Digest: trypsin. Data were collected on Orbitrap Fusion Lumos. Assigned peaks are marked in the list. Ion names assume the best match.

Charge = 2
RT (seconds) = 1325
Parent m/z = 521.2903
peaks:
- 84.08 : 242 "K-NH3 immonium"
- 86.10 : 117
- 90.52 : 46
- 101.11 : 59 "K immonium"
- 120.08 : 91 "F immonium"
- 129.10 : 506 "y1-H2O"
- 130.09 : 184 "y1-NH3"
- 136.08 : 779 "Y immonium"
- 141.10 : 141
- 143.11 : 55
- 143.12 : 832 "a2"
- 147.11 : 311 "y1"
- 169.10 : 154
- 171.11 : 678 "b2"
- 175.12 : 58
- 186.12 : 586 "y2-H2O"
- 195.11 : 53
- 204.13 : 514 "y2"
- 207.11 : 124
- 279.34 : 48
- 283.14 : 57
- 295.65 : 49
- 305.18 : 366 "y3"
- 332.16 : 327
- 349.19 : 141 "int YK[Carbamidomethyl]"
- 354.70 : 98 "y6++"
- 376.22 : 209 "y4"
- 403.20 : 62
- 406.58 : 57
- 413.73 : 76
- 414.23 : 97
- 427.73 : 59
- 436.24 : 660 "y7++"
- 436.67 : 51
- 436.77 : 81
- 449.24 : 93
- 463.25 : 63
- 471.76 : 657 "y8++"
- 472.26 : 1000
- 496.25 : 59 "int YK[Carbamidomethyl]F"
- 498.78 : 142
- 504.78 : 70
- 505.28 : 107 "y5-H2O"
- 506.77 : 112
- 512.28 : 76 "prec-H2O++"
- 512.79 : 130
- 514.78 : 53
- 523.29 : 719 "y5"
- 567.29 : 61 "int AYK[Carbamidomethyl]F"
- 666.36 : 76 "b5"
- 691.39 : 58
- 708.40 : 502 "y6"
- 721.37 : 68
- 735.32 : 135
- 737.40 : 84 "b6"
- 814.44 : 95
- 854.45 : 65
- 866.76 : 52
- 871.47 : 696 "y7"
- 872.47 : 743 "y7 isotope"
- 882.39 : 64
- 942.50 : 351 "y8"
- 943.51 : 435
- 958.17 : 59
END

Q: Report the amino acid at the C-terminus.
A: K = lysine.

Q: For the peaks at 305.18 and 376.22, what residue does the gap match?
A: The step is 71.04; alanine (A) has residue mass 71.04 and matches it.

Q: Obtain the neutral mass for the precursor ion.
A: Take the m/z, subtract 1.00728, multiply what remains by 2, and you get 1040.566 Da.

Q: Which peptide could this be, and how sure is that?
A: VAYK[Carbamidomethyl]FATGK - probable, 90%

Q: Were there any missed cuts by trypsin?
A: The peptide contains none.

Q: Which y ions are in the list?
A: y1, y2, y3, y4, y5, y6, y7 and y8.

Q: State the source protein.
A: Copper resistance protein NlpE (CTI18_00645, A0A2G8I944), residues 106 to 114 (other genes whose proteins hold it: 5).